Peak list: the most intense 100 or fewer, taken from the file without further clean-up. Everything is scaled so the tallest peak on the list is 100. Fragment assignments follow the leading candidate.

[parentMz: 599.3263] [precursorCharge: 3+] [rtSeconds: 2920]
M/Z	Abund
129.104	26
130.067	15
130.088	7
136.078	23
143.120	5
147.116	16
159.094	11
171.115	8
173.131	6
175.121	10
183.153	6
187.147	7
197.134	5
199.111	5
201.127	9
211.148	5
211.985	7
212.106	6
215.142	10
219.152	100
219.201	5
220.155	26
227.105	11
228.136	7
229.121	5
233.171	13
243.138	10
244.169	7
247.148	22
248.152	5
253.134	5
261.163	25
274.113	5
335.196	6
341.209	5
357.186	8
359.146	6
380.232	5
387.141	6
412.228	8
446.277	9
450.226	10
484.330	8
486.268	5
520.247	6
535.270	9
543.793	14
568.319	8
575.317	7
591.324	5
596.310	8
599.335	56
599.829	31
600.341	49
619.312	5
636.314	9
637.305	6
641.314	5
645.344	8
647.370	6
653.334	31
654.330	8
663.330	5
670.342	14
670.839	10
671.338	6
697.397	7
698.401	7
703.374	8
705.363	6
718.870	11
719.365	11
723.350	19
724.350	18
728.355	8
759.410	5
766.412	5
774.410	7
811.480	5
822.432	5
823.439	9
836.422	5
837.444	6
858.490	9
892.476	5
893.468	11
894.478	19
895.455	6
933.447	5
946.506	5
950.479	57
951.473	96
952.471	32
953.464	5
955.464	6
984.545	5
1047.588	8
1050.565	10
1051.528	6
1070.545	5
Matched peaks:
y1 +R 175.121
y4 +AVT 446.277
y5 +E 575.317
y6 +Q 703.374
y7 +A 774.410
y12++ 670.342
y13++ +P 718.870
b2 +FL 261.163
y12++ isotope 670.839
y12++ 2nd isotope 671.338
y13++ isotope 719.365
Leading candidate: FLVPPPNQEAQEAVTR (confidence 0.90)
Modifications: none | Molecular formula: C80H126N22O25 | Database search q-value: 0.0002 | Protein: Plectin (PLEC, Q15149) | Peptide ends: one end was not made by the enzyme

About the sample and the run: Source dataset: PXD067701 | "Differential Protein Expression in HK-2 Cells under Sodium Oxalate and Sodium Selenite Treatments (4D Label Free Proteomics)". The specimen is from Homo sapiens. Conditions of this sample: strain: HK-2; material: cells; treatment: sodium oxalate. Protein cleavage by trypsin. The instrument was Q Exactive, and the fragmentation method was HCD.